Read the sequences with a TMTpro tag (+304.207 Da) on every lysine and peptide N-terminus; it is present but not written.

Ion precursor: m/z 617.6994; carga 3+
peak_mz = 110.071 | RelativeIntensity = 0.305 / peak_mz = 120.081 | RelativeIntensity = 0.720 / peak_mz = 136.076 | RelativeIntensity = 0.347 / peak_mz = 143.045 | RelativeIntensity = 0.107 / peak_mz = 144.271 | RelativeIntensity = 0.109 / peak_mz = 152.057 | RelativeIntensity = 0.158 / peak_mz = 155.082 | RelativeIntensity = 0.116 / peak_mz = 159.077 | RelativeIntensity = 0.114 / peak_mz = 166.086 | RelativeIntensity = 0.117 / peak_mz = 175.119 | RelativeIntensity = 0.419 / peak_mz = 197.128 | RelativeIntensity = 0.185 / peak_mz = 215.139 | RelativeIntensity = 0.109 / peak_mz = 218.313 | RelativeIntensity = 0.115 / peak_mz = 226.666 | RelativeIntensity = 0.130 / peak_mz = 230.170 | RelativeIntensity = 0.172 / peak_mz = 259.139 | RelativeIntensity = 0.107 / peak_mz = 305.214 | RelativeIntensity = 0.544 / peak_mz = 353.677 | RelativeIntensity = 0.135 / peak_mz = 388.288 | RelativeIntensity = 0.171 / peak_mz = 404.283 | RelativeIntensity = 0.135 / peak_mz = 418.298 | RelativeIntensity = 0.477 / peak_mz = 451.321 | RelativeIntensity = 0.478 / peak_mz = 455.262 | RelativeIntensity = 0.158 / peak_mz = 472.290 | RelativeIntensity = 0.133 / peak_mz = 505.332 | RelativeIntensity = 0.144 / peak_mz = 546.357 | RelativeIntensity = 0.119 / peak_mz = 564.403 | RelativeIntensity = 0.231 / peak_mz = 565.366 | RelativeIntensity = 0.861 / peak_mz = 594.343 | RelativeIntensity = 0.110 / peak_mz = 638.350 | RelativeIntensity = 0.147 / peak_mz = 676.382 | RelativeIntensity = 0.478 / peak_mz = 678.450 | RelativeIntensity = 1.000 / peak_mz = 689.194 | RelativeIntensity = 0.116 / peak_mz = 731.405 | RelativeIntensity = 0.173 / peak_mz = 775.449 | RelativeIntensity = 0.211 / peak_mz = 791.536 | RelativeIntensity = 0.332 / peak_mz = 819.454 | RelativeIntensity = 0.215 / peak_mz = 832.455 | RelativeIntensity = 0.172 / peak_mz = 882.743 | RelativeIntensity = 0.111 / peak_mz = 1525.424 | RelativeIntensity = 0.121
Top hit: LFILLDTGTTPVTR
How sure: 0.99
Mods: only the fixed ones; Formula: C79[13C]7H144N18[15N]2O24; Calculated mass: 1850.0838 Da; Precursor error: -4.0 ppm; Share of listed intensity explained: 53%; Protein: TATA-binding protein-associated factor 172 (BTAF1, O14981); Position in protein: 9-22; Species: Homo sapiens; Observed mass: 1850.076 Da; Residues the ladder does not order: L5-D6, G8-T10, P11-T13
What each peak is:
mz,ion
120.081,Imm-F
159.077,int(TG)
175.119,y1+
197.128,int(PV)
259.139,y2-NH3+
305.214,whole tag
418.298,b1+
455.262,y4-NH3+
472.290,y4+
565.366,b2+
678.450,b3+
731.405,y7+
791.536,b4+
832.455,y8+

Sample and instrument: Origin (species): Homo sapiens. The protein sample was treated with trypsin for digestion. Data were collected with HCD fragmentation on Orbitrap Exploris 480.